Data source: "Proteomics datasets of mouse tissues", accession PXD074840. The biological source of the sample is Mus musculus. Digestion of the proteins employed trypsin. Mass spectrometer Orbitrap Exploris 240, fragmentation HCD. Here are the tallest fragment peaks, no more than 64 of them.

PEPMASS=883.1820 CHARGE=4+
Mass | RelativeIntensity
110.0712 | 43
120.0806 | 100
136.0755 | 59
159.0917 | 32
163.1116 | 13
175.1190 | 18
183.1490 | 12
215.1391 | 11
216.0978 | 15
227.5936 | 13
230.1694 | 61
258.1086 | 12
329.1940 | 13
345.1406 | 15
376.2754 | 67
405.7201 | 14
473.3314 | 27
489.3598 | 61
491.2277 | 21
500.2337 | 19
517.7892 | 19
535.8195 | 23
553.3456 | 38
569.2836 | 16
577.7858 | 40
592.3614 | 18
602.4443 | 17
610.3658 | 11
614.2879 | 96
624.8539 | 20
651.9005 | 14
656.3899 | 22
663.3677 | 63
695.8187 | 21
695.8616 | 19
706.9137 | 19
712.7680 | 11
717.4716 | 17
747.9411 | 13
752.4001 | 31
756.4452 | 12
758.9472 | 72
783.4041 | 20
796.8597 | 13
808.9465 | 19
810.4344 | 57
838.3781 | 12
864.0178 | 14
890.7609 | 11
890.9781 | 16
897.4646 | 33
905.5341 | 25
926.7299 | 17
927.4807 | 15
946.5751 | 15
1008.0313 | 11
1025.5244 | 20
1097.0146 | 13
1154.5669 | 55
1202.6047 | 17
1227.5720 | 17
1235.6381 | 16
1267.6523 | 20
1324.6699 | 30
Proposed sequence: (tmt)-DHSVDESLDYMATWNMSMLQTQDIIK(tmt) (90%)
Modifications: a TMT 6/10/11-plex tag on the N-terminus and a TMT 6/10/11-plex tag on K26
Theoretical neutral mass: 3528.6981 Da
Precursor error: +0.2 ppm
Explained intensity: 35%
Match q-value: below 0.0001
Source protein: Delta(3,5)-Delta(2,4)-dienoyl-CoA isomerase, mitochondrial (Ech1, O35459)
Location: 283-308
Order not fixed by the main ion series: D1-S3, V4-S7, L8-D9, M11-A12, T13-Q20, T21-Q22
Interpreted peaks: {"imm H": 110.0712, "imm Y": 136.0755, "imm W": 159.0917, "intact tag": 230.1694, "internal TQD": 345.1406, "y1": 376.2754, "y2": 489.3598, "b7-H2O^2": 491.2277, "b7^2": 500.2337, "b3": 569.2836, "y3": 602.4443, "b9^2": 614.2879, "b10^2": 695.8187, "y4": 717.4716, "b12^2": 796.8597, "b13-H2O^2": 838.3781, "y6": 946.5751, "b9": 1227.5720}